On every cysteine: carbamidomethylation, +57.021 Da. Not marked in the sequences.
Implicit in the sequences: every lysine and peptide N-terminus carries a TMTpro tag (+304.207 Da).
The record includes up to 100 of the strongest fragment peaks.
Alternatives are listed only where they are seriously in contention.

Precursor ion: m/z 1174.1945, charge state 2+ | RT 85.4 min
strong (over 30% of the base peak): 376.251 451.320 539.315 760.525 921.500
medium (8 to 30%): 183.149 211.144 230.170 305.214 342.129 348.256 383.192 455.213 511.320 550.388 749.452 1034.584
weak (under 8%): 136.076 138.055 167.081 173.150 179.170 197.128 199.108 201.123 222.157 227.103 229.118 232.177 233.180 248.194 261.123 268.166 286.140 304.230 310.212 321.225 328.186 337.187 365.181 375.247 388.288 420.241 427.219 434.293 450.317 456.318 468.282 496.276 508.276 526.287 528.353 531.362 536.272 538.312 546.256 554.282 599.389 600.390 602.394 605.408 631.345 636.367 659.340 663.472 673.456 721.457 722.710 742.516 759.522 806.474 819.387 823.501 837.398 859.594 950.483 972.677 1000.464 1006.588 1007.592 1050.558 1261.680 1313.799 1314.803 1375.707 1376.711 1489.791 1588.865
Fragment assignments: b1 376.25, y4 760.53, b2 539.32, y1 451.32, b6 921.50, internal PED 342.13, a1 348.26, y2 550.39, a2 511.32, tag ion 305.21, internal PLGD 383.19, b7 1034.58, internal DIPE 455.21, internal PL 211.14, b4 749.45, internal PL-CO 183.15, internal PEDLV 554.28, internal PLGDI 496.28, b10+i 1376.71, internal PE 227.10, a4 721.46, y3 663.47, y5 859.59, b10 1375.71, b5 806.47, internal PE-CO 199.11, b3 636.37, internal LVP 310.21, a7+i 1007.59, a7 1006.59, y4-H2O 742.52, internal PLG 268.17, y6 972.68, y9 1313.80, immonium Y 136.08, internal LGD 286.14, internal DI 229.12, internal YP 261.12, internal VP 197.13, internal DLV 328.19, internal DI-CO 201.12, y1-NH3 434.29
Peptide call: AYPLGDIPEDLVPLVK (very high)
Mods: only the fixed ones
Calculated mass: 2346.3696 Da
Mass error: +2.1 ppm
Explained intensity: 85%
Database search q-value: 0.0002

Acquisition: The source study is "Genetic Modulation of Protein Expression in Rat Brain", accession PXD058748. The sample was obtained from Rattus norvegicus. Experimental condition: material: whole brain. Digestion: trypsin. Instrument: Orbitrap Fusion; fragmentation: HCD.